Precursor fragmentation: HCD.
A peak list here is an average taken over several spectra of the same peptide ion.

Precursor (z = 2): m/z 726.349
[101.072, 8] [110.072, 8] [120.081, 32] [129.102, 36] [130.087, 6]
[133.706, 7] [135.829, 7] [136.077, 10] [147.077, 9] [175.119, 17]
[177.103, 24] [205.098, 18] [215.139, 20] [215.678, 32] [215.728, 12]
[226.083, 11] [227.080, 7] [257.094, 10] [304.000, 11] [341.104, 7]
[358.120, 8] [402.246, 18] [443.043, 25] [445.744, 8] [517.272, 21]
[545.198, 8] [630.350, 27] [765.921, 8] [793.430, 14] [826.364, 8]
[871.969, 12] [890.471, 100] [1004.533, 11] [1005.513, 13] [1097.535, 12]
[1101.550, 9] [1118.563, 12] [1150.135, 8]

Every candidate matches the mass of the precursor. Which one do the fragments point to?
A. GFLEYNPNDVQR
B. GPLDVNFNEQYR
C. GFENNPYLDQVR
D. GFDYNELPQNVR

C. Tally of matched b and y ions: 5 for A, 1 for B, 10 for C and 2 for D.

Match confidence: 99%
Assignments: 101.072 [imm. Q]; 120.081 [imm. F]; 136.077 [imm. Y]; 175.119 [y1]; 177.103 [a2]; 205.098 [b2]; 402.246 [y3]; 445.744 [y7(2+)]; 517.272 [y4]; 545.198 [b5-NH3]; 630.350 [y5]; 793.430 [y6]; 890.471 [y7]; 1004.533 [y8]; 1101.550 [y9-NH3]; 1118.563 [y9]